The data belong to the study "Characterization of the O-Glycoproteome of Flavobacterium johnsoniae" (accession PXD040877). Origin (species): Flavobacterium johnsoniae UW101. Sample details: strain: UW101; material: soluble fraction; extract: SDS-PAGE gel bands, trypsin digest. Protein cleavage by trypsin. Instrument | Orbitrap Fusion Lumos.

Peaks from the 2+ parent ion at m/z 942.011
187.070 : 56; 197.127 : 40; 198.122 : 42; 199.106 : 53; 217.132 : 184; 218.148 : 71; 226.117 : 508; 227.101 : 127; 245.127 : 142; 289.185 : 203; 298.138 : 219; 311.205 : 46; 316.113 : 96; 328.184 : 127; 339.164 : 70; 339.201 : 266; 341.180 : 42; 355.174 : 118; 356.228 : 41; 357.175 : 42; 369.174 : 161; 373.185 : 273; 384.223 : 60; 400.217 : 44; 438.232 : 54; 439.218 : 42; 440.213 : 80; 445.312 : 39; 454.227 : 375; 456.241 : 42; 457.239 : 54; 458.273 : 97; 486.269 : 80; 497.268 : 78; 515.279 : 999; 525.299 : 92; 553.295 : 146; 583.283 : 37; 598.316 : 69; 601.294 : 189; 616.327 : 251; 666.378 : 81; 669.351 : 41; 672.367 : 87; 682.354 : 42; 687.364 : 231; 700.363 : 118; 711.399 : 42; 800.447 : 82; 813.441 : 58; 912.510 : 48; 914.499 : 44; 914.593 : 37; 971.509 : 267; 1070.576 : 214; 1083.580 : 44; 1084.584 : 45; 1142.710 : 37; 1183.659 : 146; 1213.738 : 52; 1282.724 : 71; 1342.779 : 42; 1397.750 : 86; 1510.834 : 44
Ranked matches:
1. FPQIDVIVGNIATPEAAK - 99%
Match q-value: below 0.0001 | Taxon: Flavobacterium johnsoniae
Peak annotations:
- 198.122: int(PQ-CO)
- 199.106: int(TP)
- 217.132: a2
- 218.148: y2
- 226.117: int(PQ)
- 227.101: int(PE)
- 245.127: b2
- 289.185: y3
- 298.138: int(PEA)
- 328.184: int(IDV)
- 339.201: int(PQI)
- 355.174: b3-H2O
- 357.175: int(QID)
- 369.174: int(PEAA)
- 373.185: b3
- 384.223: int(IVGN)
- 400.217: y4-H2O
- 454.227: int(PQID)
- 456.241: int(QIDV)
- 458.273: a4
- 486.269: b4
- 497.268: y5-H2O
- 515.279: y5
- 553.295: int(PQIDV)
- 583.283: b5-H2O
- 598.316: y6-H2O
- 601.294: b5
- 616.327: y6
- 666.378: int(PQIDVI)
- 669.351: y7-H2O
- 672.367: a6
- 682.354: b6-H2O
- 687.364: y7
- 700.363: b6
- 800.447: y8
- 813.441: b7
- 912.510: b8
- 971.509: y10
- 1070.576: y11
- 1083.580: b10
- 1084.584: b10 iso1
- 1183.659: y12
- 1282.724: y13
- 1397.750: y14
- 1510.834: y15